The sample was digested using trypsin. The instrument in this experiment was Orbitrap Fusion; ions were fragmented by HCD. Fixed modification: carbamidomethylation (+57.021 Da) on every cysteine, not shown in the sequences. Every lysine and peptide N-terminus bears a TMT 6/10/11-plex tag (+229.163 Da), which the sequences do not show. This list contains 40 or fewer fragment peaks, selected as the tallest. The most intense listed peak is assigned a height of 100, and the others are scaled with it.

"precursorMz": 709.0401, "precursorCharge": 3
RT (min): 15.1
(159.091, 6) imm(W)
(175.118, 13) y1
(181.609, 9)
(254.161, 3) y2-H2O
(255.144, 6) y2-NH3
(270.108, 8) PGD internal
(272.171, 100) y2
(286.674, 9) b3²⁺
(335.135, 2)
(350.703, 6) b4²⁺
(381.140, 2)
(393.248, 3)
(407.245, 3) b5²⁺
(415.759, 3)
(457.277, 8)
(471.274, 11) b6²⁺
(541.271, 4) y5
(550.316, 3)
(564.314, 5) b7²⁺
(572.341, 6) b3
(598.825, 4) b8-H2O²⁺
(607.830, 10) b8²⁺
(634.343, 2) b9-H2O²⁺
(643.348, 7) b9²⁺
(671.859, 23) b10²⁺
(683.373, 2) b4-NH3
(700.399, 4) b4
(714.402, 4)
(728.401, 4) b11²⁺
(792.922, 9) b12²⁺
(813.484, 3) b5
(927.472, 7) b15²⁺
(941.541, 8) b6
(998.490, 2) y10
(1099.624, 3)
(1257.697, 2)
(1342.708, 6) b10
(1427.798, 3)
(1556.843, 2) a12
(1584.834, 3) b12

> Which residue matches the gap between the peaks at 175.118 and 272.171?
That is a gap of 97.053, so it matches proline (P) (residue mass 97.053).

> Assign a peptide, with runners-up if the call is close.
RADQIQWSAGIEPGDPR (99%)